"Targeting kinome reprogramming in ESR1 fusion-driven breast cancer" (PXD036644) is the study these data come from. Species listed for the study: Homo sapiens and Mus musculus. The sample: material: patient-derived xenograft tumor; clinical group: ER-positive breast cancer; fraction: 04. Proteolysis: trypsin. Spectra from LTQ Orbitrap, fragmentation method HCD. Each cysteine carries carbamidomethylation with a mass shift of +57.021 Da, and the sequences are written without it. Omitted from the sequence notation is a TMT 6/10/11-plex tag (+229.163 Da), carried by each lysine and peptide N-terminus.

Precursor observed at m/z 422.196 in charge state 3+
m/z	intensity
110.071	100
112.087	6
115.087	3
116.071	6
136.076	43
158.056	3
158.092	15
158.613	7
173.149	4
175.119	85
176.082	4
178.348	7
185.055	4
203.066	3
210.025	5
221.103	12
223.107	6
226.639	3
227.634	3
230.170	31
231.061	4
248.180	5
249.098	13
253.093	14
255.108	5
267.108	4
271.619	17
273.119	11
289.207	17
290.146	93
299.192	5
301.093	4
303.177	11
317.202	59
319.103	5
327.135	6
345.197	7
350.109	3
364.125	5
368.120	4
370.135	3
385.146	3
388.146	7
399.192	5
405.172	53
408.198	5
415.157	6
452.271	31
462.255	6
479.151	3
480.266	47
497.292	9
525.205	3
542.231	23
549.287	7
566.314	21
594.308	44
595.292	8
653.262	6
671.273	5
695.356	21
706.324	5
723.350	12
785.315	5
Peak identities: 175.12: y1+; 290.15: y2+; 405.17: y3+; 542.23: y4+; 271.62: y4++; 671.27: y5+; 785.32: y6+; 317.20: b1+; 480.27: b2+; 594.31: b3+; 723.35: b4+; 158.09: y1-NH3+; 273.12: y2-NH3+; 388.15: y3-NH3+; 525.21: y4-NH3+; 653.26: y5-H2O+; 327.14: y5-H2O++; 462.26: b2-H2O+; 706.32: b4-NH3+; 289.21: a1+; 452.27: a2+; 566.31: a3+; 695.36: a4+; 203.07: int. DD-CO; 231.06: int. DD; 249.10: int. EH-H2O; 253.09: int. HD; 267.11: int. EH; 368.12: int. HDD; 110.07: imm(H); 112.09: imm(R-NH3); 136.08: imm(Y); 230.17: whole tag
Proposed peptide: SYNEHDDR
How sure: firm, 99%
Formula: C49[13C]4H78N15[15N]O20
Theoretical neutral mass: 1263.5683 Da
Bonds covered: 7 of 7
Protein match: Nuclear RNA export factor 1 (Nxf1, Q99JX7)
Protein positions: 7-14
Protein's organism: Mus musculus
Measured neutral mass: 1263.566 Da
Order taken from the database: none